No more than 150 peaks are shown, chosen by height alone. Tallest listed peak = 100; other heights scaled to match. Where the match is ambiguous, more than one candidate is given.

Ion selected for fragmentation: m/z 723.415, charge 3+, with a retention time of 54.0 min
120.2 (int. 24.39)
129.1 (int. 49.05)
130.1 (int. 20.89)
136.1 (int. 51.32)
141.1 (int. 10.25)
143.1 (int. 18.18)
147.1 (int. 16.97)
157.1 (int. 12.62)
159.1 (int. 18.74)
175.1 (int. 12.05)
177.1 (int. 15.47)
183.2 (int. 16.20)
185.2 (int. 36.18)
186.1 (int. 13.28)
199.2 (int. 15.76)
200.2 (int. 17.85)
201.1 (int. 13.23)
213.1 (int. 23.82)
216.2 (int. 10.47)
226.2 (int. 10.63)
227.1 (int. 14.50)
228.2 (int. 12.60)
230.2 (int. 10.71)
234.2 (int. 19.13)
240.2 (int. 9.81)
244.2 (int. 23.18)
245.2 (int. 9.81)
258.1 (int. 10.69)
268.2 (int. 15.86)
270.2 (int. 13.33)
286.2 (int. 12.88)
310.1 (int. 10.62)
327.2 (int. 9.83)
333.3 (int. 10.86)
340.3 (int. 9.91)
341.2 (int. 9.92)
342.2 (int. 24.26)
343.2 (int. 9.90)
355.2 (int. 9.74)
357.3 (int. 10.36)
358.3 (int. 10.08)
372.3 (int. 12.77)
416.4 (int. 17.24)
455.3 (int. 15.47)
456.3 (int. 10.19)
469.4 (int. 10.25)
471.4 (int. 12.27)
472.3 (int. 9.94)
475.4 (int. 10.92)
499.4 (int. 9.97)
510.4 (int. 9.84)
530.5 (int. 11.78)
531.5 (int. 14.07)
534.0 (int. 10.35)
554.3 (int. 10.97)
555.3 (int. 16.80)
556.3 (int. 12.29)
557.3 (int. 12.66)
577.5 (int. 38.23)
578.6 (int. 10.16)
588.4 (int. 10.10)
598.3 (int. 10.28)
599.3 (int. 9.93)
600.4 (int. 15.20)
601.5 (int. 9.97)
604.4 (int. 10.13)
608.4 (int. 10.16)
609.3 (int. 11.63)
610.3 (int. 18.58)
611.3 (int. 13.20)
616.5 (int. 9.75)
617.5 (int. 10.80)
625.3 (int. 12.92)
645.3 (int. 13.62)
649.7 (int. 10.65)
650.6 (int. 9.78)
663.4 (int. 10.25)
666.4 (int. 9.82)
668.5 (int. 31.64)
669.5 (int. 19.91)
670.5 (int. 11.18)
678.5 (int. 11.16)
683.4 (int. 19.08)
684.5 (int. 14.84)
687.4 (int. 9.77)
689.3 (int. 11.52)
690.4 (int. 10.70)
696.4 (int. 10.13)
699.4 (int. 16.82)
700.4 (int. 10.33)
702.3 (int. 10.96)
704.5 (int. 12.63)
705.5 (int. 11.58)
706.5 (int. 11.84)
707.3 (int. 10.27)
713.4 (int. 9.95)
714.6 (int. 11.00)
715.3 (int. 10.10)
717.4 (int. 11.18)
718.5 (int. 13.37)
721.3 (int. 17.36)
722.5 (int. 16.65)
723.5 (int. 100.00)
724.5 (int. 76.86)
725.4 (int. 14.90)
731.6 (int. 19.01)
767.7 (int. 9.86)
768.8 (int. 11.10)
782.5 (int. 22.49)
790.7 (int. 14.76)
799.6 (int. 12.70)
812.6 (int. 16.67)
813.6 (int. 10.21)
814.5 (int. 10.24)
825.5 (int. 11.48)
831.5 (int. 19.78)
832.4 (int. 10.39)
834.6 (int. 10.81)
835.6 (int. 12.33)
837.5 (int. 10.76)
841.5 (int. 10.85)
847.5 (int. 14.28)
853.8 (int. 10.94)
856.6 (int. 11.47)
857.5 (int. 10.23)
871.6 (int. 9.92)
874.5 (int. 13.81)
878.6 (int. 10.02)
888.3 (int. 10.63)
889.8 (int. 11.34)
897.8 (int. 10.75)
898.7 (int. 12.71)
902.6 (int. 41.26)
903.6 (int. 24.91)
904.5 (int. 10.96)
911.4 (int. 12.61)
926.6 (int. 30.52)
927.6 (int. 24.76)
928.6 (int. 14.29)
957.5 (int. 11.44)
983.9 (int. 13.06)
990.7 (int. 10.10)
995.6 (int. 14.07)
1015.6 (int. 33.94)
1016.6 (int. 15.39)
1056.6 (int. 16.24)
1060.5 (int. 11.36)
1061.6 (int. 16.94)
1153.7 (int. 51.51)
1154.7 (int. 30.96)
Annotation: 147.1 y1 +K, 244.2 y2 +P, 372.3 y3 +K, 471.4 y4 +V, 600.4 y5 +E, 699.4 y6 +V, 812.6 y7 +L, 927.6 y8 +D, 1056.6 y9 +E, 1153.7 y10 +P, 577.5 y10^2, 871.6 y15^2, 555.3 b5, 668.5 b6 +I, 831.5 b7 +Y, 416.4 b7^2, 902.6 b8 +A, 1015.6 b9 +L, 129.1 y1-18, 226.2 y2-18, 227.1 y2-17, 814.5 b7-17, 136.1 Imm-Y, 813.6 y7 M+1, 832.4 b7 M+1, 903.6 b8 M+1, 928.6 y8 M+1, 1016.6 b9 M+1, 1154.7 y10 M+1
Peptide matches:
1) [Carbamidomethyl]-KIGAQIYALPEDLVEVKPK | 50%
Neutral mass: 2167.223 Da

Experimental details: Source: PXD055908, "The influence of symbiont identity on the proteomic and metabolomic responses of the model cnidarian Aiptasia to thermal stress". Sampled organism(s): Exaiptasia diaphana. Host fraction separated from symbionts by centrifugation, freeze-dried; proteins from metabolite-extraction pellet by filter-aided prep (SDC, reduction, alkylation, trypsin), C18 desalting; nanoLC C18 gradient, Orbitrap Fusion Lumos DDA top-20 HCD, ion-trap MS2. Conditions of this sample: material: host tissue fraction (symbionts removed). Proteolysis: trypsin. Peptides were fragmented with HCD and the spectra were recorded on Orbitrap Fusion Lumos. MS2 resolution: low (0.5 m/z tolerance).